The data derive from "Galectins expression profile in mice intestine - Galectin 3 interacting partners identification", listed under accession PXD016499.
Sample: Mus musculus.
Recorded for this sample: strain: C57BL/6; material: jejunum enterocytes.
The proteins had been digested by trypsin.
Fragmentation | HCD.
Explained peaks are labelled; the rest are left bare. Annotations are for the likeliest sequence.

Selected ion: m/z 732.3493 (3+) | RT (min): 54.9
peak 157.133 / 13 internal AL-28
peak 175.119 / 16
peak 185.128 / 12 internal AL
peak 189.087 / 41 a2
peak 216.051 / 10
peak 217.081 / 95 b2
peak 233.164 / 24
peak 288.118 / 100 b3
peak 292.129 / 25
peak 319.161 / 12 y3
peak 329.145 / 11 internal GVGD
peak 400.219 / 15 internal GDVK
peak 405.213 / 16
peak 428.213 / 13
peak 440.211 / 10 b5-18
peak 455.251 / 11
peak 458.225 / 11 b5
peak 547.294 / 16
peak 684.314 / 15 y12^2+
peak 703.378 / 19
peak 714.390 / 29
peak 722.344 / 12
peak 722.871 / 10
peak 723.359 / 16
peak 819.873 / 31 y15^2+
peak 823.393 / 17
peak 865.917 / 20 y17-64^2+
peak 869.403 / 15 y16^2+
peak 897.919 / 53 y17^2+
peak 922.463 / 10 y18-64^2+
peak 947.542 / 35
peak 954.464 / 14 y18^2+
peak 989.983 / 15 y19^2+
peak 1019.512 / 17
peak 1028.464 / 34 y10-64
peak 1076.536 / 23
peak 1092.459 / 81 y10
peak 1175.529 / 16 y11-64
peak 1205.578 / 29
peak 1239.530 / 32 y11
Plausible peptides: {"SEALGVGDVKFPSEM[Oxidation]NAQGDK": 0.90}
Modified residues: oxidation on M15
Chemical formula: C92H147N25O35S
Neutral mass: 2194.026 Da